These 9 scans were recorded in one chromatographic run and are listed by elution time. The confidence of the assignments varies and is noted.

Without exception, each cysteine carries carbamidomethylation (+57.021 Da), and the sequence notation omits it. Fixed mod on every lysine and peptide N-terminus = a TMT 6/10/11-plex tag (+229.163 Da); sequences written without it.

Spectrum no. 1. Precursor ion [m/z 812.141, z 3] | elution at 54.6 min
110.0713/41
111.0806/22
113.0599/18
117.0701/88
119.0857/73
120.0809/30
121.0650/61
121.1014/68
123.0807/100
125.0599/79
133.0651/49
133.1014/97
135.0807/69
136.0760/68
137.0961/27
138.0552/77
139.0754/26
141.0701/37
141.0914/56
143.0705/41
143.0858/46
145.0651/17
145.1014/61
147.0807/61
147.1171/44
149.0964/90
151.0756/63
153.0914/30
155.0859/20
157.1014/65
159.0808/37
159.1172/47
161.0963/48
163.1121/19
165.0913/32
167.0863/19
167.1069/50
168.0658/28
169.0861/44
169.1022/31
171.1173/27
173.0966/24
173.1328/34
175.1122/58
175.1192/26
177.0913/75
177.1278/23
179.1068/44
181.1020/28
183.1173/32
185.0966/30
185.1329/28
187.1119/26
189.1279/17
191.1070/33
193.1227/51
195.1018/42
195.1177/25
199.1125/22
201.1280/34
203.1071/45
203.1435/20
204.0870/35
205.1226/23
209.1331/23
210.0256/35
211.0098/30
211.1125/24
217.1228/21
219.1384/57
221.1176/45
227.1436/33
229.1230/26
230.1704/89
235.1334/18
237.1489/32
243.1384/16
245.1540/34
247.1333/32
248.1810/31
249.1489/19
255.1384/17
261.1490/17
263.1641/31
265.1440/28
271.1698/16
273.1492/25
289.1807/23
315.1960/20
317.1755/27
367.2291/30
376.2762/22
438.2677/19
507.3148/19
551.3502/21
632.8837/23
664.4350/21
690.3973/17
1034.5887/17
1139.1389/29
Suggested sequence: HALIIYDDLSKQAVAYR (probable, 90%)
Labelled peaks: 230.1704 (intact tag), 136.0760 (imm(Y)), 110.0713 (imm(H)), 367.2291 (b1), 175.1192 (y1), 632.8837 (y9 2+), 664.4350 (b4), 551.3502 (b3), 438.2677 (b2), 1034.5887 (y16 2+), 690.3973 (y10 2+)

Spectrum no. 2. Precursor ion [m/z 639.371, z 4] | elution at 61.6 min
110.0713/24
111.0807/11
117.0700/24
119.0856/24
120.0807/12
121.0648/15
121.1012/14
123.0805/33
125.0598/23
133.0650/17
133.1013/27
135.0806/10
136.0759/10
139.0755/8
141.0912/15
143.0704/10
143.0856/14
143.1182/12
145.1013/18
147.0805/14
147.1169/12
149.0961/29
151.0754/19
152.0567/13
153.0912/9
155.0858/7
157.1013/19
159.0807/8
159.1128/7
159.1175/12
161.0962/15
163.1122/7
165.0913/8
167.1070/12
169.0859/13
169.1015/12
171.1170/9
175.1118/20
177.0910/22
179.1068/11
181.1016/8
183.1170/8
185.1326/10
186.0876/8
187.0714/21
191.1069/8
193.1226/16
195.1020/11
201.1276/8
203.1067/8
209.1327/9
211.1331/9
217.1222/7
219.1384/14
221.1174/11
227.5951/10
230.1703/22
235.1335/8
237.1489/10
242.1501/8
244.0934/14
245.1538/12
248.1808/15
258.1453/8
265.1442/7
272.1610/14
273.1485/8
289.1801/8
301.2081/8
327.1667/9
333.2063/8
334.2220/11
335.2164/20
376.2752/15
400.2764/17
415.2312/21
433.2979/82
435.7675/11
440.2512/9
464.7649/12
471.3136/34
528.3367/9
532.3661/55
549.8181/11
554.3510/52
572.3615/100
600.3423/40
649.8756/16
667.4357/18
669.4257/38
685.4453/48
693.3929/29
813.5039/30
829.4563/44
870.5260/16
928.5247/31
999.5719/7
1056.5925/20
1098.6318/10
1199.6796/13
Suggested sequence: AVATLQGEGLSVTGIVCHVGK (confident, 99%)
Labelled peaks: 572.3615 (b4), 433.2979 (y2), 532.3661 (y3), 554.3510 (b4-H2O), 685.4453 (b5), 829.4563 (y5), 600.3423 (y9 2+), 669.4257 (y4), 471.3136 (b3), 928.5247 (y6), 813.5039 (b6), 693.3929 (y11 2+), 110.0713 (imm(H)), 230.1703 (intact tag), 187.0714 (int. GE), 415.2312 (y5 2+), 1056.5925 (b9), 335.2164 (y4 2+), 667.4357 (b5-H2O), 400.2764 (b2), 870.5260 (b7), 649.8756 (y10 2+), 376.2752 (y1), 272.1610 (int. VAT), 244.0934 (int. GEG), 1199.6796 (y9), 464.7649 (y6 2+), 549.8181 (y8 2+), 1098.6318 (y8), 258.1453 (int. GLS), 301.2081 (b1), 242.1501 (int. LQ), 186.0876 (int. QG), 999.5719 (b8)

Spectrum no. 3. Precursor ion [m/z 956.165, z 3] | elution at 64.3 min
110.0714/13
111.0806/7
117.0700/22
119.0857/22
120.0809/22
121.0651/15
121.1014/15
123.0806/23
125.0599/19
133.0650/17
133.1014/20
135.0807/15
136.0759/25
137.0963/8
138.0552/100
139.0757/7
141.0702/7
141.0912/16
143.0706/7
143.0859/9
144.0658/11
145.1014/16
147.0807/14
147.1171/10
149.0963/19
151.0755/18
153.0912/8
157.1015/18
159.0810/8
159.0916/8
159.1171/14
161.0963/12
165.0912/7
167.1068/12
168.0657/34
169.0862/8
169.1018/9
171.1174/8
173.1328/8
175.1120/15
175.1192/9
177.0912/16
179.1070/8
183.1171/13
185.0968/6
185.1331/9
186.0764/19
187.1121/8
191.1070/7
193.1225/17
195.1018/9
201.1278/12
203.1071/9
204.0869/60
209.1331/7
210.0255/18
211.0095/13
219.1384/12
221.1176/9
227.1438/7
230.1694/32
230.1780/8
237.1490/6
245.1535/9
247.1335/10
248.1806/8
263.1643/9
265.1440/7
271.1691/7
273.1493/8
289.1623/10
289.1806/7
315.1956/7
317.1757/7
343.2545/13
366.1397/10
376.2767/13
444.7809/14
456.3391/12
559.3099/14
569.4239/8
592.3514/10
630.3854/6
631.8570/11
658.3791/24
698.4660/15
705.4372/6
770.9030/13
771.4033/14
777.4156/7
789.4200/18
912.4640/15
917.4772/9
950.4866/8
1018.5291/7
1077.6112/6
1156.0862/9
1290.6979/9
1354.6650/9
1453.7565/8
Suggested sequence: AGSNVMQTFTFYASEDKLENR (probable, 90%)
Labelled peaks: 136.0759 (imm(Y)), 658.3791 (b5), 120.0809 (imm(F)), 789.4200 (b6), 559.3099 (b4), 444.7809 (y5 2+), 771.4033 (b6-H2O), 289.1623 (y2), 175.1192 (y1), 917.4772 (b7), 1290.6979 (y9), 950.4866 (precursor-NH3 3+), 1453.7565 (y10), 1018.5291 (b8), 630.3854 (a5)

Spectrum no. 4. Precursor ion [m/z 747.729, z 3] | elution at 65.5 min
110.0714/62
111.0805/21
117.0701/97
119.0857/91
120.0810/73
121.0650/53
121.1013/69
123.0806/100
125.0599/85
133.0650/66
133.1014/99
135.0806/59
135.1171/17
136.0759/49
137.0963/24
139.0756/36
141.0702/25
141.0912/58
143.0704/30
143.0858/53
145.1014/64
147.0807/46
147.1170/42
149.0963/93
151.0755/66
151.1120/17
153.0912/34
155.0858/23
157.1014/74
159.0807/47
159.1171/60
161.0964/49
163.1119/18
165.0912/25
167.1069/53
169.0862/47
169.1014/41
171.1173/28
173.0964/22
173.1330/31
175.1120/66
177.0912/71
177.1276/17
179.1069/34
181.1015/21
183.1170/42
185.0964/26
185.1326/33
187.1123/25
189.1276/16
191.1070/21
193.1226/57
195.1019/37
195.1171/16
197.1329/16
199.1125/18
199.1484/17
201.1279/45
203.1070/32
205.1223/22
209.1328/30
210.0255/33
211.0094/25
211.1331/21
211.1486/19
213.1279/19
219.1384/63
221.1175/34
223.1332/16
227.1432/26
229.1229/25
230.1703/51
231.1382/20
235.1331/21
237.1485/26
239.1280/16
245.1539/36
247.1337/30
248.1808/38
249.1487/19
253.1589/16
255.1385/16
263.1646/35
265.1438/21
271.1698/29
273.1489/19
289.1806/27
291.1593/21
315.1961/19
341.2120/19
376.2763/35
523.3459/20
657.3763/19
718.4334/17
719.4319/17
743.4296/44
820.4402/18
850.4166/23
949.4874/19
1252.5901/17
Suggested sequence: ELQGYESTDFVGYFK (probable, 90%)
Labelled peaks: 120.0810 (imm(F)), 230.1703 (intact tag), 136.0759 (imm(Y)), 743.4296 (y4), 376.2763 (y1), 523.3459 (y2), 949.4874 (b6), 657.3763 (b4), 820.4402 (b5), 1252.5901 (b9)

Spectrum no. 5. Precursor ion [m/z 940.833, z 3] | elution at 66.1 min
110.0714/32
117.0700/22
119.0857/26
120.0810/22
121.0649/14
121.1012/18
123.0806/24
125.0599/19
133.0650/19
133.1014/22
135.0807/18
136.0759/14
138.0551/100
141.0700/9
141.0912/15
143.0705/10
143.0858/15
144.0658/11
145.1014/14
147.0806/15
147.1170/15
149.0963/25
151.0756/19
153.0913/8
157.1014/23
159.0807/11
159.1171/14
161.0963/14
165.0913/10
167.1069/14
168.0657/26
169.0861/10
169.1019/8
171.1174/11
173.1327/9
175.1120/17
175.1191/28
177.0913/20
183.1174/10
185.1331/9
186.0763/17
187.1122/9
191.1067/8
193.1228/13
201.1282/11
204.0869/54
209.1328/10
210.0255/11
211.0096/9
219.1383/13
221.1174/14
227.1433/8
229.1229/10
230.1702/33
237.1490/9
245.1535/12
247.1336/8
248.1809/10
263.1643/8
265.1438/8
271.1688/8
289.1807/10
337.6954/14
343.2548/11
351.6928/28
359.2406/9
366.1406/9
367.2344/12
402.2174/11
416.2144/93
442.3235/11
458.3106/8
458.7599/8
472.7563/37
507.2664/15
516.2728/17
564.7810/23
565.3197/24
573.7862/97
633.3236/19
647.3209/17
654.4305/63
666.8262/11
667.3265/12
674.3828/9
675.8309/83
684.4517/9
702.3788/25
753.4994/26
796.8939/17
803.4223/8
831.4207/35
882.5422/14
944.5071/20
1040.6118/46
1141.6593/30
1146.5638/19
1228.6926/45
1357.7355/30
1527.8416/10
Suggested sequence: TFSHELSDFGLESTTGEVPVVAIR (confident, 99%)
Labelled peaks: 573.7862 (b8 2+), 416.2144 (b5 2+), 675.8309 (b10 2+), 654.4305 (y6), 1040.6118 (y10), 1228.6926 (y12), 472.7563 (b6 2+), 831.4207 (b5), 230.1702 (intact tag), 110.0714 (imm(H)), 1357.7355 (y13), 1141.6593 (y11), 351.6928 (b4 2+), 175.1191 (y1), 753.4994 (y7), 702.3788 (b4), 565.3197 (b3), 564.7810 (b8-H2O 2+), 120.0810 (imm(F)), 944.5071 (b6), 1146.5638 (b8), 516.2728 (b7 2+), 796.8939 (b12 2+), 647.3209 (b9 2+), 507.2664 (b7-H2O 2+), 882.5422 (y8), 667.3265 (b10-H2O 2+ isotope), 367.2344 (int. PVVA), 666.8262 (b10-H2O 2+), 1527.8416 (y15), 359.2406 (y3), 674.3828 (a4), 458.3106 (y4), 803.4223 (a5)

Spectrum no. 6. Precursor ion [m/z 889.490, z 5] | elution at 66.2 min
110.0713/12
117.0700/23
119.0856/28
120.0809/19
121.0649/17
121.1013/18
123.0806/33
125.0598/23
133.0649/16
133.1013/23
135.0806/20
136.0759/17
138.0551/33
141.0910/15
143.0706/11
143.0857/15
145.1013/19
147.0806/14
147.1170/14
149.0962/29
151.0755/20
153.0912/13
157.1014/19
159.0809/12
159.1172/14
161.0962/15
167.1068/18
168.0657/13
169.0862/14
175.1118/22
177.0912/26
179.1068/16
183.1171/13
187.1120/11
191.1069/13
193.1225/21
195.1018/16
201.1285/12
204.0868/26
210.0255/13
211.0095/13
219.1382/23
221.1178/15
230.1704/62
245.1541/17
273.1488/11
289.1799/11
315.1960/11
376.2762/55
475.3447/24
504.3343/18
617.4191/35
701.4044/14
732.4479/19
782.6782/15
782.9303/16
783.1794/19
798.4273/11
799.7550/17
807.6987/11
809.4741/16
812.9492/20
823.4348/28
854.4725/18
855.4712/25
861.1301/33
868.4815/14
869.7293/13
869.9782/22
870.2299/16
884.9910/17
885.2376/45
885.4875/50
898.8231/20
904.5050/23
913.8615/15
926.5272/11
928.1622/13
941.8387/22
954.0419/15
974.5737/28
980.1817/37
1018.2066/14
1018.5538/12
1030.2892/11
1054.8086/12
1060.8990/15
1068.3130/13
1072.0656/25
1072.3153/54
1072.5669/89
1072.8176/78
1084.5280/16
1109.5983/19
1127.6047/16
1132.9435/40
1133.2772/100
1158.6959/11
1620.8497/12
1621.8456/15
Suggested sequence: FEPFSNKGQTLVVQFTVKHEQNIDCGGGYVK (possible, 60%)
Labelled peaks: 1072.5669 (y15-H2O 2+), 230.1704 (intact tag), 376.2762 (y1), 475.3447 (y2), 120.0809 (imm(F)), 854.4725 (b11 2+), 136.0759 (imm(Y)), 1084.5280 (y8), 809.4741 (y6), 110.0713 (imm(H))

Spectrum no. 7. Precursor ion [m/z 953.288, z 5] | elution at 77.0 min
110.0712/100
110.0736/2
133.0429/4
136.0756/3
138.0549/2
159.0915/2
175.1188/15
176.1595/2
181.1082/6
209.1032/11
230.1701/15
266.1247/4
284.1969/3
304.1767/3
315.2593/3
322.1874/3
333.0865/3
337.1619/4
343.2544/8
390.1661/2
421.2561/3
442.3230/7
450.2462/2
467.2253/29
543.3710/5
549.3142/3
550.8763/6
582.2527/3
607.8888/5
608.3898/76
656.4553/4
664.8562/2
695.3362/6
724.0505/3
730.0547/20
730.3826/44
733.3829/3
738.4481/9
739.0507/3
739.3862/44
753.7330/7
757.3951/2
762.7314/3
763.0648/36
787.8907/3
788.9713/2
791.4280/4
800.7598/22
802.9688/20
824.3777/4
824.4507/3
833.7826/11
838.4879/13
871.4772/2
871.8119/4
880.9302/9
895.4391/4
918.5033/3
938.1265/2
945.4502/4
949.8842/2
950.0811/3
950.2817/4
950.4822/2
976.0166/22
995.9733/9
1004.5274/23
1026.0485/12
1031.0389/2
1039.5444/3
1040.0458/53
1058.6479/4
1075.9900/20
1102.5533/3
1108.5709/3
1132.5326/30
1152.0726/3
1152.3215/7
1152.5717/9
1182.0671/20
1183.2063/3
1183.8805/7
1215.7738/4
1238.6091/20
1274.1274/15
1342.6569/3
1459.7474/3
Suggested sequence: LVTISKDPYEACDGAHALVICTEWDMFKELDYER (confident, 99%)
Labelled peaks: 110.0712 (imm(H)), 608.3898 (b7 2+), 1040.0458 (b15 2+), 730.3826 (y9 2+), 739.3862 (b16 3+), 763.0648 (b17 3+), 1132.5326 (y15 2+), 467.2253 (y3), 1004.5274 (b14 2+), 800.7598 (b18 3+), 976.0166 (b13 2+), 1075.9900 (y14 2+), 1238.6091 (y17 2+), 802.9688 (b10 2+), 1182.0671 (y16 2+), 175.1188 (y1), 1274.1274 (y18 2+), 230.1701 (intact tag), 838.4879 (b11 2+), 833.7826 (b19 3+), 209.1032 (int. AH), 738.4481 (b9 2+), 880.9302 (y11 2+), 995.9733 (y13 2+), 343.2544 (b1), 442.3230 (b2), 550.8763 (b6 2+), 181.1082 (int. AH-CO), 695.3362 (y5), 543.3710 (b3), 266.1247 (int. GAH), 871.8119 (b20 3+ isotope), 337.1619 (int. GAHA), 656.4553 (b4), 1215.7738 (b7), 895.4391 (y19 3+), 133.0429 (imm(C(cam))), 824.3777 (y6), 945.4502 (y12 2+), 950.2817 (precursor-NH3 5+ 2nd isotope), 918.5033 (b12 2+), 1183.2063 (y27 3+), 582.2527 (y4), 950.0811 (precursor-NH3 5+ isotope), 787.8907 (y10 2+), 315.2593 (a1), 136.0756 (imm(Y)), 1108.5709 (b16 2+), 322.1874 (int. HAL), 421.2561 (int. HALV), 333.0865 (int. CDG), 1459.7474 (y9), 284.1969 (int. ALV), 1342.6569 (y19 2+), 949.8842 (precursor-NH3 5+), 159.0915 (imm(W)), 950.4822 (precursor-NH3 5+ 3rd isotope), 664.8562 (y8 2+), 390.1661 (int. PYE), 1031.0389 (b15-H2O 2+), 871.4772 (b20 3+), 938.1265 (y21 3+)

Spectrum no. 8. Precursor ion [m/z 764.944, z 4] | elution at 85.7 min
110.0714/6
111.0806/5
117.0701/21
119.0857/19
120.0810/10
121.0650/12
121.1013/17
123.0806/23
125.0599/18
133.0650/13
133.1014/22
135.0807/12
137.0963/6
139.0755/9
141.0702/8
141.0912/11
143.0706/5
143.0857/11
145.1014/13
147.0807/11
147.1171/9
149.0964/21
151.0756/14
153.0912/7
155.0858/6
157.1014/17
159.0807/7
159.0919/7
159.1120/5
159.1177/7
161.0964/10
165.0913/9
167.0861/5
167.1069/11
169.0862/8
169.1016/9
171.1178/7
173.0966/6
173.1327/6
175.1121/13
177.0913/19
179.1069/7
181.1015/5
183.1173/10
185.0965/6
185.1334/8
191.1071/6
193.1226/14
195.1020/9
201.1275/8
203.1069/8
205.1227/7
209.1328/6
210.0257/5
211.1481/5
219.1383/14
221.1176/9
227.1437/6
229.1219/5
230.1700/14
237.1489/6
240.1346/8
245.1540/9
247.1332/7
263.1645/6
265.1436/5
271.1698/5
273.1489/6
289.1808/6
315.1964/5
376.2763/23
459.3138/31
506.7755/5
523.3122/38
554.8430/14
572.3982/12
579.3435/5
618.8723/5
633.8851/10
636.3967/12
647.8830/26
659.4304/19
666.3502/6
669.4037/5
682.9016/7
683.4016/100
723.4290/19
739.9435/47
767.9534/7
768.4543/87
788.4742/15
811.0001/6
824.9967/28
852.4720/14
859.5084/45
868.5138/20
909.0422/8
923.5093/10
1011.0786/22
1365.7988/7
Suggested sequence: LKGYTSWAIGLSVADLAESIM(+15.99)K (confident, 99%)
Labelled peaks: 683.4016 (b8 2+), 768.4543 (b10 2+), 739.9435 (b9 2+), 859.5084 (b12-H2O 2+), 523.3122 (y2), 459.3138 (y2-CH4SO), 824.9967 (b11 2+), 647.8830 (b7 2+), 376.2763 (y1), 1011.0786 (b15 2+), 868.5138 (b12 2+), 723.4290 (y4), 659.4304 (y4-CH4SO), 788.4742 (y5-CH4SO), 230.1700 (intact tag), 852.4720 (y5), 554.8430 (b6 2+), 572.3982 (y3-CH4SO), 636.3967 (y3), 923.5093 (y6), 909.0422 (b13-H2O 2+), 159.0919 (imm(W)), 1365.7988 (b8)

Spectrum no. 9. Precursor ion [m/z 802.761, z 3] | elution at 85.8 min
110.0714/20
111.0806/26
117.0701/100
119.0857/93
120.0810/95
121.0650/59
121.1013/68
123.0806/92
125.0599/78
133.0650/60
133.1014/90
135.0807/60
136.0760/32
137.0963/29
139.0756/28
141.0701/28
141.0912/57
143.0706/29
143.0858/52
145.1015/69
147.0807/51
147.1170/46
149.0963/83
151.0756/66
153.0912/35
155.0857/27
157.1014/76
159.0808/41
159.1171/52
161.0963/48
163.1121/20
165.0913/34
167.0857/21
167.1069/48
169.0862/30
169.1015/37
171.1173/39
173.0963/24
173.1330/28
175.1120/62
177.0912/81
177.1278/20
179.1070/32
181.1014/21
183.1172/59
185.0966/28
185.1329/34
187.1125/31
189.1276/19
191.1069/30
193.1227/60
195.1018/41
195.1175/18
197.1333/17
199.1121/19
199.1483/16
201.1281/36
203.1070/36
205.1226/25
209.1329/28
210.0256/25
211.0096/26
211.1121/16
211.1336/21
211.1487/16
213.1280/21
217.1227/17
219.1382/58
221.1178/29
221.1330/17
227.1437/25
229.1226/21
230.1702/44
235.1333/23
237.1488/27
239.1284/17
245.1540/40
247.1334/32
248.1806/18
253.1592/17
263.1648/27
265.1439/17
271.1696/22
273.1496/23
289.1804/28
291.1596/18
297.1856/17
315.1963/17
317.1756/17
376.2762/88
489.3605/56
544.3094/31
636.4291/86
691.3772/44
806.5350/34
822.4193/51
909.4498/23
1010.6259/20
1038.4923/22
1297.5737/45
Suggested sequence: WQFMSEGSDVGFGIFLK (confident, 99%)
Labelled peaks: 120.0810 (imm(F)), 376.2762 (y1), 636.4291 (y3), 489.3605 (y2), 822.4193 (b4), 1297.5737 (b9), 230.1702 (intact tag), 691.3772 (b3), 806.5350 (y5), 544.3094 (b2), 909.4498 (b5), 1038.4923 (b6), 1010.6259 (y7)

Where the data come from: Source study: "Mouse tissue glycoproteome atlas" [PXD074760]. This one is from Mus musculus. Conditions of this sample: strain: C57BL/6N; material: small intestine; extract: glycopeptide enriched (ZIC-HILIC); sex: 5 male and 5 female mice plus pooled reference in one TMT set. Digest: trypsin. Setup: Orbitrap Exploris 240, HCD.